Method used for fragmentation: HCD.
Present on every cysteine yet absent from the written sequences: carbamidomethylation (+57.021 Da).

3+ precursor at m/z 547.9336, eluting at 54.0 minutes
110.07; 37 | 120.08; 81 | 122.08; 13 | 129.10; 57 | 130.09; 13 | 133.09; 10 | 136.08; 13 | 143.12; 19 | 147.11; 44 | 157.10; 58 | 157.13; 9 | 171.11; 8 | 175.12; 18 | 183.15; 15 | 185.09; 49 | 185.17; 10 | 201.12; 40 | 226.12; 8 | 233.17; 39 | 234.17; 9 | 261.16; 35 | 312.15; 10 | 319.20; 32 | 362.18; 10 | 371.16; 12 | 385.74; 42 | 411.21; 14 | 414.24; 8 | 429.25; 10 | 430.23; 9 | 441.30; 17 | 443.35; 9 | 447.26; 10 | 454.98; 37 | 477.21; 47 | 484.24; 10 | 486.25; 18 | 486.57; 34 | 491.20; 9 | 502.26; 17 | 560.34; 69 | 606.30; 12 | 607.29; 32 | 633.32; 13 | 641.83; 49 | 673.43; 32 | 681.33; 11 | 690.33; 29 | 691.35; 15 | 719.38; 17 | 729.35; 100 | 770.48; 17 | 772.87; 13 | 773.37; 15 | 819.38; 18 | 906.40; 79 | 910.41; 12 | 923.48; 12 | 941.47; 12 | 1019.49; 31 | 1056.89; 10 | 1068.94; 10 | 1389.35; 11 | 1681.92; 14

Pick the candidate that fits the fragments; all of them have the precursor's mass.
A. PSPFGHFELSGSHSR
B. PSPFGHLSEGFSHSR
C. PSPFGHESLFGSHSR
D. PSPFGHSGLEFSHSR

PSPFGHLSEGFSHSR (B).

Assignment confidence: very strong
Annotated peaks:
* 175.12 = y1
* 486.25 = y4
* 633.32 = y5
* 690.33 = y6
* 819.38 = y7
* 906.40 = y8
* 1019.49 = y9
* 607.29 = y11++
* 729.35 = y13++
* 486.57 = y13+++
* 772.87 = y14++
* 185.09 = b2
* 312.15 = b6++
* 157.10 = a2
* 110.07 = Imm-H
* 120.08 = Imm-F
* 773.37 = y14++ isotope